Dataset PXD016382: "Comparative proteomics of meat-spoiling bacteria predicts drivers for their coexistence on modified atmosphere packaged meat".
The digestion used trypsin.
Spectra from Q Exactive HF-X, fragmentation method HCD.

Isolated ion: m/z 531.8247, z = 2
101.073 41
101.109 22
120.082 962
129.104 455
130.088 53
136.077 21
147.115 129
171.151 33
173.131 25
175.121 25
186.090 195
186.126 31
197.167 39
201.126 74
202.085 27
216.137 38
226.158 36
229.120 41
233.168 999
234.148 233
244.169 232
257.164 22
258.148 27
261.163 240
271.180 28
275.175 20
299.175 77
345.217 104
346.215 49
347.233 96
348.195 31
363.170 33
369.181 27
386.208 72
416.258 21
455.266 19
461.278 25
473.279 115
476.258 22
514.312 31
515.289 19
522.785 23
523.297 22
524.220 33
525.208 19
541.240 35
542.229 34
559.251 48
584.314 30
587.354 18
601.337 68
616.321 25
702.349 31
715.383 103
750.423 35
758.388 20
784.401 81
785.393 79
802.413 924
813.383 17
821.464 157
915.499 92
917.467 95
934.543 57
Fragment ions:
| m/z | ion |
|---|---|
| 147.115 | y1 +K |
| 275.175 | y2 +Q |
| 346.215 | y3 +A |
| 587.354 | y5 +QI |
| 750.423 | y6 +Y |
| 821.464 | y7 +A |
| 934.543 | y8 +I |
| 129.104 | y1-H2O |
| 130.088 | y1-NH3 |
| 257.164 | y2-H2O |
| 258.148 | y2-NH3 |
| 101.109 | a1 |
| 101.073 | Imm-Q |
| 136.077 | Imm-Y |
Candidate sequences:
- KIAYQIAQK (probable)
PTMs: none; Chemical formula: C49H83N13O13; Intensity explained: 16%; Order not shown by the fragments: Q5-I6